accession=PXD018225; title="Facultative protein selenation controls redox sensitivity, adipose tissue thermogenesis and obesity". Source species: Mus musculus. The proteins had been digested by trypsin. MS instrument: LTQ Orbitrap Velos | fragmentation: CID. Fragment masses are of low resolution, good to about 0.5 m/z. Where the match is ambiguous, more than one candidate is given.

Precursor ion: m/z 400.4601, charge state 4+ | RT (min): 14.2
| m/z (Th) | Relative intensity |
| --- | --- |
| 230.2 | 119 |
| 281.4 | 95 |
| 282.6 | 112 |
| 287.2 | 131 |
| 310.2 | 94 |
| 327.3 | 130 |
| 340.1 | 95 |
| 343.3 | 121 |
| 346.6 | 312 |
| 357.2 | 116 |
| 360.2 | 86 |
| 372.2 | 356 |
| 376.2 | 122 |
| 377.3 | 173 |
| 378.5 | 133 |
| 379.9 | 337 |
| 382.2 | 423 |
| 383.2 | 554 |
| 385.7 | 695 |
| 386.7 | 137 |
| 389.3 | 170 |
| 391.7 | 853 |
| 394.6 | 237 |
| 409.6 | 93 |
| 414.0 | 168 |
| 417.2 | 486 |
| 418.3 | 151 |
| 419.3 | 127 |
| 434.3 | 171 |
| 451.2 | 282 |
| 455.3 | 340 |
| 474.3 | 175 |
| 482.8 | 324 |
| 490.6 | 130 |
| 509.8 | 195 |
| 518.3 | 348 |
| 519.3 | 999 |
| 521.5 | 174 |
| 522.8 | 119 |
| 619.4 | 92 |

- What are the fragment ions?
  360.2: y(3); 417.2: y(4); 455.3: y(8)²⁺; 519.3: y(10)²⁺; 377.3: b(1); 434.3: b(2); 619.4: b(4); 482.8: b(7)²⁺; 518.3: b(8)²⁺; 418.3: y(4) 13C

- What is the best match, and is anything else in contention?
  * (tmt)-FGQGAHHAFGQGR (99%)

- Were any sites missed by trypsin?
  None.

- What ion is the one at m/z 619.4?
  At m/z 619.4 the ion is b(4), which denotes the first 4 residues (FGQG), charge 1+.

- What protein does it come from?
  Suprabasin (Sbsn, Q8CIT9), residues 385 to 397.